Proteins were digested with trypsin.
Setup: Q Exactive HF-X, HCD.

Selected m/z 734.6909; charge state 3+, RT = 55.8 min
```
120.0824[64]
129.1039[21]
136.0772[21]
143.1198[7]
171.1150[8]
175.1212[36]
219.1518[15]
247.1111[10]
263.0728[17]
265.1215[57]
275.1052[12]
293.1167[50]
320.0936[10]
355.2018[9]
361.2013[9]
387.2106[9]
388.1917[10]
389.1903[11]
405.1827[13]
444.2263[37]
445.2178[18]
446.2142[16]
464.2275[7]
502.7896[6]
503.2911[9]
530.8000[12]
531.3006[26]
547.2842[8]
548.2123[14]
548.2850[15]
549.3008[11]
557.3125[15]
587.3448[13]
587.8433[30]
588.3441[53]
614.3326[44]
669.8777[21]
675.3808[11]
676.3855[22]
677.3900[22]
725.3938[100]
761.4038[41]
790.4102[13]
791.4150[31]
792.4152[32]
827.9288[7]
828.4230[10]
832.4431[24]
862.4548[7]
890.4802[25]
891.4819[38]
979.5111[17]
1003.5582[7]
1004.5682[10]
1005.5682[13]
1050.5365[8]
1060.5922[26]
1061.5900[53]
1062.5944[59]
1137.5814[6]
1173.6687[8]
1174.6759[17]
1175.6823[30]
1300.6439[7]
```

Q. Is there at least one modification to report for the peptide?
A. Yes, as follows: oxidation on M1.

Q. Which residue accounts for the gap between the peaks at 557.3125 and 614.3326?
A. The difference is 57.0201, which corresponds to glycine (G), residue mass 57.0215.

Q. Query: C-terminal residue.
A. R = arginine.

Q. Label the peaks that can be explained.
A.
y1: 175.1212
y4: 444.2263
y5: 557.3125
y6: 614.3326
y7: 761.4038
y8: 832.4431
y9: 979.5111
y11: 1137.5814
y12: 1300.6439
y15²⁺: 827.9288
b2: 263.0728
b3: 320.0936
b5: 548.2123
internal-PEK: 355.2018
immonium F: 120.0824
immonium Y: 136.0772
y15²⁺ iso1: 828.4230

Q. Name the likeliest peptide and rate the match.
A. {"M(+15.99)DGIDPEKYSAFAFGLGPDR": "90%"}